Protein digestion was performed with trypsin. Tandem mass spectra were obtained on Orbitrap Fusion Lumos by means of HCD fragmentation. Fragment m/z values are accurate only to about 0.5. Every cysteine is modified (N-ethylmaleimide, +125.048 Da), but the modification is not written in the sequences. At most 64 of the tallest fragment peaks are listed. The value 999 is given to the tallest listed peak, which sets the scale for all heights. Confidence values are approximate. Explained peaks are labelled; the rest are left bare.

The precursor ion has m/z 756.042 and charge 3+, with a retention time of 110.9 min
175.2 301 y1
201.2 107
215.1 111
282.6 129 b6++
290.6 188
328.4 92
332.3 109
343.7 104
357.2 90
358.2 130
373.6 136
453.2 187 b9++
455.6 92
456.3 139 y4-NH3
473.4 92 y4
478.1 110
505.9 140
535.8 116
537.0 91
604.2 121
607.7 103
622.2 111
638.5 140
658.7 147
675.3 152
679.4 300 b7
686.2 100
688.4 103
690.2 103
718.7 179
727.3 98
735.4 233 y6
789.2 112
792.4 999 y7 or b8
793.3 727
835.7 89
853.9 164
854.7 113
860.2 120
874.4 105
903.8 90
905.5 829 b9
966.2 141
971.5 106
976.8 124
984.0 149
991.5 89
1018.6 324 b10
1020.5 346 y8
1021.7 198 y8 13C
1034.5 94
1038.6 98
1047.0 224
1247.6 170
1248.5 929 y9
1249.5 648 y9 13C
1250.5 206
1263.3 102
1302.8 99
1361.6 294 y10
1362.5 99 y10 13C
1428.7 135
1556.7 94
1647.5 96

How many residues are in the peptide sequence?
19 residues.

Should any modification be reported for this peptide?
No, nothing to report.

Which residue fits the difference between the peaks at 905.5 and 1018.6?
The difference is 113.1, which corresponds to leucine or isoleucine (L/I), residue mass 113.1.

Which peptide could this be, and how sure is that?
#1 RGPGPVDLLLCCGDFQAVR [99%]

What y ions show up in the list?
y1, y4, y6, y8, y9 and y10.